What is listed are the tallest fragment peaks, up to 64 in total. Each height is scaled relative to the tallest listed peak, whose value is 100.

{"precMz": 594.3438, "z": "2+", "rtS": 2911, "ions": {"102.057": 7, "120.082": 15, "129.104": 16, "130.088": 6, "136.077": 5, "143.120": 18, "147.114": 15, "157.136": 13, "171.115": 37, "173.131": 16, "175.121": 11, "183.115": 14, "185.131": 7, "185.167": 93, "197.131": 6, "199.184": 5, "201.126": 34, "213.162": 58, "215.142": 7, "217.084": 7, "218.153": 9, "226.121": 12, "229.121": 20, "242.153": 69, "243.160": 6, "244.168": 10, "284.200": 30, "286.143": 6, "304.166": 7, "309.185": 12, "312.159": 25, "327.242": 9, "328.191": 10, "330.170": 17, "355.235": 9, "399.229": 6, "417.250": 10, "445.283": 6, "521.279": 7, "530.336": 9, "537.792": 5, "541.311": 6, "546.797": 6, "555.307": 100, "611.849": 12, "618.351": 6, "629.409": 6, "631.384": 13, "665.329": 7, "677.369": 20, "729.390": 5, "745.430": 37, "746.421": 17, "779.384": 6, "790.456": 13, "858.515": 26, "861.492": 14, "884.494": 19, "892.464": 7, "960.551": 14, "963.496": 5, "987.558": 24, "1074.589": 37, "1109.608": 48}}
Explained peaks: imm E 102.06, a2 173.13, y1 175.12, b2-H2O 183.12, b2 201.13, y2 304.17, b3-H2O 312.16, b3 330.17, y3 417.25, y4 530.34, y5 631.38, y6 745.43, y7 858.52, y8 987.56, y9 1074.59
Best candidate: ISELNTLIER (firm, 99%)
Matched intensity: 25%
Bonds covered: 9 of 9
From protein: AAA family ATPase (KII88_00785, A0AB35FWG1)
Order not shown by the fragments: none
Looks chimeric with: LDVALGVGGYPK [z=2] - y1 147.11, b2 229.12, y2 244.17, b3 328.19, b4 399.23, y5 521.28, y7 677.37, y8 790.46, y9 861.49

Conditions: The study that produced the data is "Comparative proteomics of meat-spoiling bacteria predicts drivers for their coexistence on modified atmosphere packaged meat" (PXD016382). Sample conditions: material: bacterial cells; medium: meat simulation medium; time: exponential growth phase. Proteolysis: trypsin. Instrument = Q Exactive HF-X; fragmentation = HCD.